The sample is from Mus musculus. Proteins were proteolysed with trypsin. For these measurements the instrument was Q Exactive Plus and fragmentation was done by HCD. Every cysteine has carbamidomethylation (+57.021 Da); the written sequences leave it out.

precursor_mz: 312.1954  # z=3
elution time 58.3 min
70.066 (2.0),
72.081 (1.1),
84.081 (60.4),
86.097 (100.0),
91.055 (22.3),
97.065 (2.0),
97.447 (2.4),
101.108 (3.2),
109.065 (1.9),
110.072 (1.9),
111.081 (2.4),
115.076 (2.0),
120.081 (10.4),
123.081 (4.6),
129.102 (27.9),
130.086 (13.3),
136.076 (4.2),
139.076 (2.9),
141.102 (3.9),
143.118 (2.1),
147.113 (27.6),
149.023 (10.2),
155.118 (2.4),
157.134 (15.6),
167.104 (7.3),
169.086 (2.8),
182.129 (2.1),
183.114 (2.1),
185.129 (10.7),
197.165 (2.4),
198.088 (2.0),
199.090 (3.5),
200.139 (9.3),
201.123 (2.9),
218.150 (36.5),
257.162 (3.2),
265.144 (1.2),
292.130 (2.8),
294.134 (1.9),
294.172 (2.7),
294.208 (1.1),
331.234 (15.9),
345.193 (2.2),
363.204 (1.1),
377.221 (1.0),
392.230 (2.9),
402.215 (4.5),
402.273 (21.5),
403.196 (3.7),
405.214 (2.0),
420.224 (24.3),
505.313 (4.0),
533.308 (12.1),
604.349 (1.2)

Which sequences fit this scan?
KAYGLALAK (confidence 99%)

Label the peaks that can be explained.
147.113 -> y(1), 218.150 -> y(2), 331.234 -> y(3), 402.273 -> y(4), 200.139 -> b(2), 363.204 -> b(3), 420.224 -> b(4), 533.308 -> b(5), 604.349 -> b(6), 129.102 -> y(1)-H2O, 130.086 -> y(1)-NH3, 201.123 -> y(2)-NH3, 182.129 -> b(2)-H2O, 183.114 -> b(2)-NH3, 345.193 -> b(3)-H2O, 402.215 -> b(4)-H2O, 403.196 -> b(4)-NH3, 101.108 -> a(1), 392.230 -> a(4), 505.313 -> a(5), 157.134 -> int LA-CO, 185.129 -> int LA, 292.130 -> int AYG, 405.214 -> int AYGL, 84.081 -> imm. K-NH3, 86.097 -> imm. L/I, 136.076 -> imm. Y

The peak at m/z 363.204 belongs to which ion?
You are looking at b(3) at m/z 363.204, which corresponds to the first 3 residues (KAY), charge 1+.

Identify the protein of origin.
Transketolase (Tkt, P40142), residues 319 to 327.